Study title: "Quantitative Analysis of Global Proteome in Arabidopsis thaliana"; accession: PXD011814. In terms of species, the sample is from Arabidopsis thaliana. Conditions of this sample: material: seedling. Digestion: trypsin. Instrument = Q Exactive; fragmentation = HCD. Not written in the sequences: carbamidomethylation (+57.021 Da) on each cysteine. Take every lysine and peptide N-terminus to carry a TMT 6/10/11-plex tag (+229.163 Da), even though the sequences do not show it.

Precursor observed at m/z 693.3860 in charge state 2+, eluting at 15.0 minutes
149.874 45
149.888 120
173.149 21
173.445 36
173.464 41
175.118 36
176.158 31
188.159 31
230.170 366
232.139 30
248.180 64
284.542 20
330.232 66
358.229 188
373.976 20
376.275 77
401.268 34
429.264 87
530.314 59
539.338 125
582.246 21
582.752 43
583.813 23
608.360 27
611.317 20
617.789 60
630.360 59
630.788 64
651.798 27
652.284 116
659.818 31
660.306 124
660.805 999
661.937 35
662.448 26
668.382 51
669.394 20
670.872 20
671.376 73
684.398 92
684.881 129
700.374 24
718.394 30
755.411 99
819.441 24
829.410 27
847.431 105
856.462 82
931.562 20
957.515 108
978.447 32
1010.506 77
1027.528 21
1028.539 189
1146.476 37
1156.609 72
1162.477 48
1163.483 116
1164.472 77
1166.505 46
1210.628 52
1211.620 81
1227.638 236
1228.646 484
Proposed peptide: QATTSEYK, 99%
Calculated monoisotopic mass: 1384.7604 Da
Mass error: -2.1 ppm
Explained intensity: 34%
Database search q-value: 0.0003
Neutral mass: 1384.757 Da
Residues whose order the peaks leave open: none
Identified fragments: 230.170 = cleaved tag | 330.232 = a1 | 358.229 = b1 | 376.275 = y1 | 401.268 = a2 | 429.264 = b2 | 530.314 = b3 | 539.338 = y2 | 668.382 = y3 | 684.881 = precursor-NH3++ | 700.374 = b5-H2O | 718.394 = b5 | 755.411 = y4 | 819.441 = a6 | 847.431 = b6 | 856.462 = y5 | 957.515 = y6 | 1010.506 = b7 | 1028.539 = y7